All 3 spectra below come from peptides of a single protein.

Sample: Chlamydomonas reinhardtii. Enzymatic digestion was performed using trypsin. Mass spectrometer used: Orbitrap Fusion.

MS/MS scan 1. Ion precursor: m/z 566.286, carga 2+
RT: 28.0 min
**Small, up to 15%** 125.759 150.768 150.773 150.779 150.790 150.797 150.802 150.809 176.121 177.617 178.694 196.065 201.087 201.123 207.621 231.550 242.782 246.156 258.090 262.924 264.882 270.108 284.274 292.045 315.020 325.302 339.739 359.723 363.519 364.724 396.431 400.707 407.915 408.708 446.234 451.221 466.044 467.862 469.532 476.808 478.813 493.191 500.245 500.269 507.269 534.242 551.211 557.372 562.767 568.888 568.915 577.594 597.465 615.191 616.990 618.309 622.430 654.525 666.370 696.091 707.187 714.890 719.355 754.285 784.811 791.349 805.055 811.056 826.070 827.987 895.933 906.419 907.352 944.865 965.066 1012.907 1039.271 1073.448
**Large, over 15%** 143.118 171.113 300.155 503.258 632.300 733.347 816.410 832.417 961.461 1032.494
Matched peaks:
143.118,a2
171.113,b2
246.156,y2
300.155,b3
446.234,y4
500.269,b5
503.258,y5
632.300,y6
733.347,y7
832.417,y8
961.461,y9
1032.494,y10
Peptide candidates:
#1 VAEVTEGAEAR	firm, 99%

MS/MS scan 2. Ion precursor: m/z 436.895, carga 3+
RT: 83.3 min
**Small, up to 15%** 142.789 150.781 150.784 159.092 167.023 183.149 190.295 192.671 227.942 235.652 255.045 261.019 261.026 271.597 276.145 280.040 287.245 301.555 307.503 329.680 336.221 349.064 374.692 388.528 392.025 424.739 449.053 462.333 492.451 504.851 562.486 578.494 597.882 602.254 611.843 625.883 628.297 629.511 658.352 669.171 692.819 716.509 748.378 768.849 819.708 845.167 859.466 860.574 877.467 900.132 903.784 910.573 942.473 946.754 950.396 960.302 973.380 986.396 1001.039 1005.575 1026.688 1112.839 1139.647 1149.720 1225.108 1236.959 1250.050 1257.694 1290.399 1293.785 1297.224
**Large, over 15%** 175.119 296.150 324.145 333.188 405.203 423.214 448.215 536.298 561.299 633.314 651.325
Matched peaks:
159.092,immonium W
175.119,y1
296.150,a2
324.145,b2
329.680,y6++
333.188,y3
374.692,b6++
405.203,b3-H2O
423.214,b3
448.215,y4
536.298,b4
561.299,y5
633.314,b5-H2O
651.325,b5
658.352,y6
748.378,b6
Peptide candidates:
#1 HWVLDPIDGTR	firm, 99%

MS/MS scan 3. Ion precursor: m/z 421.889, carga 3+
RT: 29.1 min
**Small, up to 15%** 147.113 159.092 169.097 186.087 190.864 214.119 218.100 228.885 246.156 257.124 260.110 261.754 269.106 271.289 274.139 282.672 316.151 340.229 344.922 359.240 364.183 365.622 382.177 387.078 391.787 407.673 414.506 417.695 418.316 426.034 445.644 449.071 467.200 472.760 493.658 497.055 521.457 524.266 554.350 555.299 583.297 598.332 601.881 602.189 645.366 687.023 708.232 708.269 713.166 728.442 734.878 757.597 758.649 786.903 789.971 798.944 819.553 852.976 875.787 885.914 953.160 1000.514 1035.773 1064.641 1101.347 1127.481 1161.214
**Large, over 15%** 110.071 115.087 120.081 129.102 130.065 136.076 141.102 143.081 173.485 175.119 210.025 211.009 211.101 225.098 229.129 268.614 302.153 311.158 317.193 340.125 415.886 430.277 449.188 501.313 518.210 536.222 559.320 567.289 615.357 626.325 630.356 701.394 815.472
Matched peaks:
110.071,immonium H
175.119,y1
225.098,b2
229.129,y2-NH3
246.156,y2
257.124,int(NAA)
268.614,b5++
316.151,b6-H2O++
359.240,y3
382.177,b7++
415.886,precursor-H2O+++
417.695,b8++
430.277,y4
449.188,b4
501.313,y5
518.210,b5-H2O
536.222,b5
598.332,y6-NH3
615.357,y6
728.442,y7
815.472,y8
Peptide candidates:
#1 HSSHSINAALAR	firm, 99%
Likely also present: AAAAELAAR, 2+, precursor 422.24. Ions: b2 143.081, b3 214.119, y3 317.193, y5 559.320, y6 630.356, y7 701.394

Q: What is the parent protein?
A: 3'(2'),5'-bisphosphate nucleotidase (CHLRE_01g030250v5, A8HQG9).

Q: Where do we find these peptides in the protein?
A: HWVLDPIDGTR (122-132), VAEVTEGAEAR (216-226), HSSHSINAALAR (235-246).

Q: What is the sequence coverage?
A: Out of 347 residues, 34; that is 10%.